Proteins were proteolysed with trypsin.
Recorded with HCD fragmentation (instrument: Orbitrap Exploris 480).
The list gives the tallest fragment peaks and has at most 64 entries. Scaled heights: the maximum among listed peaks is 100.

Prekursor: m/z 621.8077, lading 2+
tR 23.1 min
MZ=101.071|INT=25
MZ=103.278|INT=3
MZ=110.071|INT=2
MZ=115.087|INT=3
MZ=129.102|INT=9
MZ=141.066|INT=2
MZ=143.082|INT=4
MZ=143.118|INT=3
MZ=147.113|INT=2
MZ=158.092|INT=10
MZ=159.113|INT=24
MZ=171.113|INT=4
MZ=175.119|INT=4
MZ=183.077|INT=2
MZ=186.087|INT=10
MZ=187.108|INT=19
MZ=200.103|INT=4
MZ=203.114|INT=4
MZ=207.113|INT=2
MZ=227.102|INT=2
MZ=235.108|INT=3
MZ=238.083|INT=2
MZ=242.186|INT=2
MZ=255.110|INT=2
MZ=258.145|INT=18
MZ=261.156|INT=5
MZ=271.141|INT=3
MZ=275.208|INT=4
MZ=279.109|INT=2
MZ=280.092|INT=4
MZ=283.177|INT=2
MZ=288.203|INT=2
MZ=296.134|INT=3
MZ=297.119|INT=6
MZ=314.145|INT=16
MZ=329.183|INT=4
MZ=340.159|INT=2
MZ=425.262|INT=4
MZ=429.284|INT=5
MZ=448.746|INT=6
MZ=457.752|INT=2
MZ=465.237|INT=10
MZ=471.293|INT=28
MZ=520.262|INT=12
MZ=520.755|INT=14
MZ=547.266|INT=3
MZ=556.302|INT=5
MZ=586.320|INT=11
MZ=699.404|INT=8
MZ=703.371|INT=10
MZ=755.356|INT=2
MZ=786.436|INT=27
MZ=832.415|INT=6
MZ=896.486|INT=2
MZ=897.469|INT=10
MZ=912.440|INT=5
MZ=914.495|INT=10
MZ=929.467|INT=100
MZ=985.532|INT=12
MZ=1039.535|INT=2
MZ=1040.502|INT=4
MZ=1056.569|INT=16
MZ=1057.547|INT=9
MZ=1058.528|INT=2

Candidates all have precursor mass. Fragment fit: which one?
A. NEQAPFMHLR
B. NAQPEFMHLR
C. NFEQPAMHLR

Option B: NAQPEFMHLR.

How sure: 99%
Peak labels: y1 at 175.12; y2 at 288.20; y3 at 425.26; y4 at 556.30; y5 at 703.37; y6 at 832.42; y7 at 929.47; y7^2 at 465.24; b2 at 186.09; b3 at 314.15; y7-NH3 at 912.44; y8-NH3 at 1040.50; y8-H2O^2 at 520.26; y8-NH3^2 at 520.76; b3-H2O at 296.13; b3-NH3 at 297.12; a2 at 158.09; internal AQ at 200.10; internal PE at 227.10; internal PEFMHL at 755.36; imm. Q at 101.07; imm. H at 110.07
Looks chimeric with: SVAAQSIDPLGGK [z=2] - y1 at 147.11; b2 at 187.11; b3 at 258.15; y3 at 261.16; b4 at 329.18; y5 at 471.29; y6 at 586.32; y7 at 699.40; y8 at 786.44; y9 at 914.50; y10 at 985.53; y11 at 1056.57